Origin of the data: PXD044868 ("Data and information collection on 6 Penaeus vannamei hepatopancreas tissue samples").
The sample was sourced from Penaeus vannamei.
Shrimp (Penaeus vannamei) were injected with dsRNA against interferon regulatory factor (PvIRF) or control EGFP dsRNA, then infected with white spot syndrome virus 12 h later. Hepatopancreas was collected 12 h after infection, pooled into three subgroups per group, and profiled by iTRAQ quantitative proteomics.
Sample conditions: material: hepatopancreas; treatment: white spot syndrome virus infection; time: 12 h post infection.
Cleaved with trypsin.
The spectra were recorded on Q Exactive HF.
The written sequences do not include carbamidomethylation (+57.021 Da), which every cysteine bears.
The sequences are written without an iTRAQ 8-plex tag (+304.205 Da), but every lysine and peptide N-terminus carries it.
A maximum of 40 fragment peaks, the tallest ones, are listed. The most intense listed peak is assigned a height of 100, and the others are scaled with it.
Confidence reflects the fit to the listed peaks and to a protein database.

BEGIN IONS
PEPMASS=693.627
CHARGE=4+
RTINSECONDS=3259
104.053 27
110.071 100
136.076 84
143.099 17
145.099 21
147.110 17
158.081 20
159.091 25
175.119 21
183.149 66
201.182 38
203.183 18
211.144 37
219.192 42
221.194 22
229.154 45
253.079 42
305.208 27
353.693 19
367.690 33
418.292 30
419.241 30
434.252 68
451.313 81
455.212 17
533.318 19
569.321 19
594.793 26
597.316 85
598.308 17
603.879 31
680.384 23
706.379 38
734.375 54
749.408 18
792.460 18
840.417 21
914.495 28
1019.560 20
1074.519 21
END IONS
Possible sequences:
1. EYHPLEDYVDLLEKPFR [0.99]
PTMs: only the fixed ones
Calculated mass: 2770.4791 Da
Intensity explained: 56%
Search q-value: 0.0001
Termini: one end was not made by the enzyme
Residues whose order the peaks leave open: P4-L5, E6-D7, Y8-D10, L11-K14, P15-F16
Assigned peaks: 110.07 Imm-H, 136.08 Imm-Y, 175.12 y1, 183.15 internal-PL-28, 211.14 internal-PL, 367.69 b3^2, 419.24 y3, 434.25 b1, 455.21 internal-PLED, 569.32 a2, 594.79 b7^2, 597.32 b2, 603.88 y7^2, 706.38 a3, 734.38 b3, 792.46 y10^2, 914.50 y12^2, 1019.56 y14^2